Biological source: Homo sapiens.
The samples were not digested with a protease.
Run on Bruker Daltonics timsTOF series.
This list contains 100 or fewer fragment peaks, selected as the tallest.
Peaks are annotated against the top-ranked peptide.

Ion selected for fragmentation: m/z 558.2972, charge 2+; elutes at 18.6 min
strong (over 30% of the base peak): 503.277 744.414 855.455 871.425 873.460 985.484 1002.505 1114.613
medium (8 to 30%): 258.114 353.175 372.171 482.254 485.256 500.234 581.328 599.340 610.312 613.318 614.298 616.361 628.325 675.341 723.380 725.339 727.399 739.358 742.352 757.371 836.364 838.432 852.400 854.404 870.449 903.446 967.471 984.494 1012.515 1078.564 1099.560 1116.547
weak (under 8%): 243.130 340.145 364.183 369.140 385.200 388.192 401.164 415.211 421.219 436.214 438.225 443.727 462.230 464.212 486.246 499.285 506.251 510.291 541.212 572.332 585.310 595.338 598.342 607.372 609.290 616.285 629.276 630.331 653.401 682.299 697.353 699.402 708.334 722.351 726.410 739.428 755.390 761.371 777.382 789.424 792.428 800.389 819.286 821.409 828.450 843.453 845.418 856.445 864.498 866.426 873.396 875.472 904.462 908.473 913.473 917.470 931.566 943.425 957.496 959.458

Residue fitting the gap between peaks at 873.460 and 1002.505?
Subtraction gives 129.045, which matches the residue mass of glutamate (E) (129.043).

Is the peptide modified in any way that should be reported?
No reportable modification.

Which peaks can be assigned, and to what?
[(503.277, "y4"), (616.361, "y5"), (744.414, "y6"), (873.460, "y7"), (1002.505, "y8"), (243.130, "b2"), (372.171, "b3"), (500.234, "b4"), (613.318, "b5"), (870.449, "b7"), (984.494, "b8"), (485.256, "y4-H2O"), (486.246, "y4-NH3"), (598.342, "y5-H2O"), (599.340, "y5-NH3"), (726.410, "y6-H2O"), (727.399, "y6-NH3"), (855.455, "y7-H2O"), (856.445, "y7-NH3"), (985.484, "y8-NH3"), (967.471, "b8-NH3"), (499.285, "EQLK internal")]

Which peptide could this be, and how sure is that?
IEEQLKENL
Posterior probability: 99%